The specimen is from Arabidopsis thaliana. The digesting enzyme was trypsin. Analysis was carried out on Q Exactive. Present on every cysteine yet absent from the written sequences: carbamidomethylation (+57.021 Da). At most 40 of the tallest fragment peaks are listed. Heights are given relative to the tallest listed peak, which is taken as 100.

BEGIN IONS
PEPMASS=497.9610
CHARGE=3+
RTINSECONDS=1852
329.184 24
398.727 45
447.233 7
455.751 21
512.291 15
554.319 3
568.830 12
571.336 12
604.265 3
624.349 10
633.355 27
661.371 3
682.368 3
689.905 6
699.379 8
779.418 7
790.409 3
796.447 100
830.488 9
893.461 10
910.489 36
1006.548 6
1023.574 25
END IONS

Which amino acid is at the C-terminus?
R, arginine.

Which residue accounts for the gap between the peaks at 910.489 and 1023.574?
gap=113.085; residue=leucine or isoleucine (L/I); residue mass=113.084

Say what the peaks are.
398.727 [y7^2]; 447.233 [y8-NH3^2]; 455.751 [y8^2]; 512.291 [y9^2]; 568.830 [y10^2]; 571.336 [y5]; 624.349 [y11-H2O^2]; 633.355 [y11^2]; 682.368 [y6-NH3]; 779.418 [y7-NH3]; 796.447 [y7]; 893.461 [y8-NH3]; 910.489 [y8]; 1006.548 [y9-NH3]; 1023.574 [y9]

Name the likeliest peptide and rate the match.
- LIEILNPQNKPGR - almost certain

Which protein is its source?
Phospho-2-dehydro-3-deoxyheptonate aldolase 2, chloroplastic (DHS2, Q00218), residues 350 to 362; it is shared, with other genes numbering 3.

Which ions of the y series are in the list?
y5, y7, y8, y9, y10 and y11.

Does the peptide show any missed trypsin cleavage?
Missed sites: 0.

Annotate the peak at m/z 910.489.
m/z 910.489 is due to y8, that is, the last 8 residues (NPQNKPGR), charge 1+.